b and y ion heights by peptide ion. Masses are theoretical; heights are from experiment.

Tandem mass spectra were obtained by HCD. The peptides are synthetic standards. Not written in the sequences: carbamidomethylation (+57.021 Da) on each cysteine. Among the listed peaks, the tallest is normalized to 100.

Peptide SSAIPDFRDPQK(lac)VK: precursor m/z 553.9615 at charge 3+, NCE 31
147.113 77 y1+
175.071 9 b2+
246.108 16 b3+
246.181 7 y2+
359.193 3 b4+
446.297 13 y3+
545.306 100 y8++
602.820 19 y9++
651.346 97 y10++
671.409 25 y5+
707.888 6 y11++
743.407 24 y12++
1089.605 3 y8+
1204.632 2 y9+

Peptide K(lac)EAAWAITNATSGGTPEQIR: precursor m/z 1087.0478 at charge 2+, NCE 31
175.119 22 y1+
288.203 11 y2+
330.166 44 b2+
401.203 91 b3+
416.262 12 y3+
472.240 59 b4+
642.357 100 y5+
658.320 36 b5+
729.357 47 b6+
743.405 12 y6+
766.373 1 b15++
800.426 20 y7+
842.441 29 b7+
851.431 2 y16++
857.448 38 y8+
943.488 9 b8+
944.480 49 y9+
986.990 1 y19++
1045.527 48 y10+
1057.531 6 b9+
1116.564 33 y11+
1128.568 12 b10+
1229.616 2 b11+
1230.607 46 y12+
1331.655 94 y13+
1430.691 1 b14+
1444.739 43 y14+
1515.776 53 y15+
1531.739 2 b15+
1701.855 19 y16+
1772.893 6 y17+
1843.930 4 y18+

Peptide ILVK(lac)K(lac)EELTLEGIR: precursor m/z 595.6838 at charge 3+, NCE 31
175.119 93 y1+
227.175 79 b2+
288.203 37 y2+
294.179 28 y5++
326.244 13 b3+
344.703 8 y6++
345.224 60 y3+
363.742 7 b5++
474.267 83 y4+
526.360 34 b4+
530.288 31 y9++
549.326 3 b8++
587.351 100 y5+
630.346 2 y10++
688.399 58 y6+
720.913 1 b11++
726.476 26 b5+
730.404 13 y11++
749.424 3 b12++
801.483 35 y7+
855.519 16 b6+
930.525 17 y8+
984.561 22 b7+
1059.568 2 y9+
1198.693 1 b9+
1259.684 6 y10+

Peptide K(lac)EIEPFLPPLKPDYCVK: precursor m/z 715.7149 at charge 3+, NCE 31
147.113 48 y1+
246.181 11 y2+
286.650 1 b4++
330.166 100 b2+
443.250 51 b3+
465.253 12 b7++
511.771 4 y8++
569.275 4 y4+
572.293 19 b4+
608.823 14 y10++
669.345 8 b5+
781.355 5 y6+
788.935 3 b13++
816.414 26 b6+
909.450 10 y7+
929.498 12 b7+
1000.016 4 b16++

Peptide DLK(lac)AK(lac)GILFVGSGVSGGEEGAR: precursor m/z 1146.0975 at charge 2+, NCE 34
175.119 20 y1+
229.118 10 b2+
303.178 20 y3+
429.234 59 b3+
432.220 7 y4+
500.271 22 b4+
675.306 8 y7+
700.388 9 b5+
757.409 18 b6+
762.338 27 y8+
870.493 9 b7+
918.428 14 y10+
1005.460 16 y11+
1062.481 100 y12+
1161.549 42 y13+
1308.618 60 y14+
1421.702 54 y15+
1534.786 9 y16+
1591.807 37 y17+
1791.924 12 y18+

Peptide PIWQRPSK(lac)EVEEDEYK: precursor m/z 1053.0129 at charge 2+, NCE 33
147.113 46 y1+
211.144 30 b2+
310.176 100 y2+
397.223 12 b3+
439.219 23 y3+
525.282 9 b4+
554.246 19 y4+
597.817 27 b9++
647.351 14 b10++
681.383 43 b5+
683.288 19 y5+
711.872 16 b11++
776.394 10 b12++
812.331 26 y6+
833.907 36 b13++
898.429 15 b14++
911.399 9 y7+
947.945 24 y14++
1065.584 16 b8+
1194.627 49 b9+
1293.695 24 b10+
1422.738 31 b11+
1424.643 21 y11+
1551.780 18 b12+
1666.807 68 b13+
1795.850 30 b14+

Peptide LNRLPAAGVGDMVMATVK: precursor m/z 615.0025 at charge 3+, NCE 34
147.113 14 y1+
228.134 4 b2+
246.181 6 y2+
249.163 35 b4++
297.690 3 b5++
333.208 3 b6++
347.229 12 y3+
368.727 3 b7++
384.235 8 b3+
397.238 11 b8++
418.266 13 y4+
446.772 4 b9++
475.283 1 b10++
497.319 10 b4+
532.796 4 b11++
549.307 31 y5+
648.375 26 y6+
665.409 14 b6+
736.446 18 b7+
779.415 14 y7+
793.468 100 b8+
865.458 1 y17++
892.536 8 b9+
894.442 14 y8+
949.558 2 b10+
951.464 62 y9+
1050.532 2 y10+
1064.585 15 b11+
1107.554 6 y11+
1178.591 2 y12+
1195.625 4 b12+

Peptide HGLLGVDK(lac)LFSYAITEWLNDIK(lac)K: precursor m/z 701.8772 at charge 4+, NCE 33
147.113 57 y1+
195.088 34 b2+
308.172 30 b3+
421.256 11 b4+
478.277 4 b5+
606.321 15 b16+++
638.340 3 y15+++
666.364 17 y10++
689.383 5 y5+
701.872 100 b12++
701.882 100 y11++
737.390 6 b13++
743.388 34 y17+++
782.399 17 b20+++
795.418 20 y19+++
833.112 6 y20+++
844.456 13 b15++
908.978 14 b16++
1114.578 7 y17++
1192.623 6 y19++
1218.636 11 y9+
1473.774 4 b13+

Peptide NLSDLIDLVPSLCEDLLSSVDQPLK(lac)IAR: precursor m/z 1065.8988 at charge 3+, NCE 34
175.119 100 y1+
228.134 56 b2+
246.156 44 y2+
769.493 55 y6+
897.552 73 y7+
1012.579 54 y8+
1285.711 66 y11+

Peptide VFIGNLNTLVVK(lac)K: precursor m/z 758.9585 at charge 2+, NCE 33
147.113 24 y1+
247.144 100 b2+
347.229 60 y2+
446.297 52 y3+
545.366 28 y4+
644.377 5 b6+
658.450 15 y5+
759.497 27 y6+
873.540 46 y7+
986.624 16 y8+
1100.667 17 y9+
1157.689 90 y10+
1270.773 34 y11+